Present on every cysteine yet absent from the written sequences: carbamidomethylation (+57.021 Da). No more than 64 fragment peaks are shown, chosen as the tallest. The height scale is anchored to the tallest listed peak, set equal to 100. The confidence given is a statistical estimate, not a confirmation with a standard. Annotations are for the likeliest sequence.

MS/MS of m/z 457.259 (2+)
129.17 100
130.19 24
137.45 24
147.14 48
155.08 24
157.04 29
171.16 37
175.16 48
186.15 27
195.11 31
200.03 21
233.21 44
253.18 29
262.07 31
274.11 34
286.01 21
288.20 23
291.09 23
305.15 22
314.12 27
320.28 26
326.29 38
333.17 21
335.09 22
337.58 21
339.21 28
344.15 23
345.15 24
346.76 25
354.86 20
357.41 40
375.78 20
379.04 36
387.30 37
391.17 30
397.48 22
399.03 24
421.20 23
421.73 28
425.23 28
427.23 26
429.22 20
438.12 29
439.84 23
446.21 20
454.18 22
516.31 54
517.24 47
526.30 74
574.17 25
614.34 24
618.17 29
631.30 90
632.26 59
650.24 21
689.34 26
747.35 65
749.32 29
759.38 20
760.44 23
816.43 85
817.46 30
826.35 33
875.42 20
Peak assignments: 175.16 = y1; 288.20 = y2; 387.30 = y3; 516.31 = y4; 631.30 = y5; 759.38 = y6; 816.43 = y7; 155.08 = b2; 614.34 = y5-NH3; 817.46 = y7 13C
Shortlist: {"PGKDEVIR": "very high, 99%"}
PTMs: none | Elemental formula: C39H68N12O13 | Bond coverage: 7 of 7 | Species: Trichodesmium erythraeum | Residues whose order the peaks leave open: none

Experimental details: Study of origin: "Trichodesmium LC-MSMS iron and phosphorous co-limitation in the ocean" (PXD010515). Organism: Trichodesmium erythraeum IMS101. Sample conditions: strain: IMS101. Peptides were generated by digestion with trypsin. The data come from Orbitrap Fusion. Fragments were measured at unit resolution, so match them within 0.5 m/z.